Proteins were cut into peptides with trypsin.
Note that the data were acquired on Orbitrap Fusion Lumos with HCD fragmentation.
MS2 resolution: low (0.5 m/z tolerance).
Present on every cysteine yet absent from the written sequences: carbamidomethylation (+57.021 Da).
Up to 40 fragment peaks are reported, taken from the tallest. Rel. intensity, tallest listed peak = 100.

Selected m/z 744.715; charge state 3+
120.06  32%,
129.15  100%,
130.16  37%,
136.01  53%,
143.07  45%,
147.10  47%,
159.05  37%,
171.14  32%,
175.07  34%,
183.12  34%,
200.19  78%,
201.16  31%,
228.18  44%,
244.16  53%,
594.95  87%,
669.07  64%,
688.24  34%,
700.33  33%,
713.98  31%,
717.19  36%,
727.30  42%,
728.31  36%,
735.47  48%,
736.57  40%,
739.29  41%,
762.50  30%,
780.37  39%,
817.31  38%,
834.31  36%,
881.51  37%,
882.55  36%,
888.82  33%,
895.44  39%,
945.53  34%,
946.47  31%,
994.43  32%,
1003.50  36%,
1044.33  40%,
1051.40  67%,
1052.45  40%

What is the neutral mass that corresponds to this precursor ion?
Neutral mass: 2231.123 Da; formula: (m/z − 1.00728) × 3.

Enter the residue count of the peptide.
Its length is 21 residues.

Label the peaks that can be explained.
- y(1) +K, 147.10
- y(9), 895.44
- y(10) +V, 994.43
- y(11) +G, 1051.40
- y(12)++ +H, 594.95
- y(14)++ +PI, 700.33
- y(15)++ +A, 735.47
- y(17)++ +EY, 881.51
- y(18)++ +K, 945.53
- y(19)++ +D, 1003.50
- b(2) +NL, 228.18
- b(7), 834.31
- b(9) +PI, 1044.33
- b(14)++, 762.50
- y(1)-H2O, 129.15
- a(2) or y(2)-H2O, 200.19
- y(19)+++ or b(12)++, 669.07
- y(16)++ or b(7)-NH3, 817.31
- immonium Y, 136.01
- y(11) 13C, 1052.45

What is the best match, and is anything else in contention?
NLDKEYAPIHGVADYVSAAAK
Est. probability: 0.99

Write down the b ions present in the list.
b2, b7, b9 and b14.

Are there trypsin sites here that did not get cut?
1, on the C-terminal side of K4.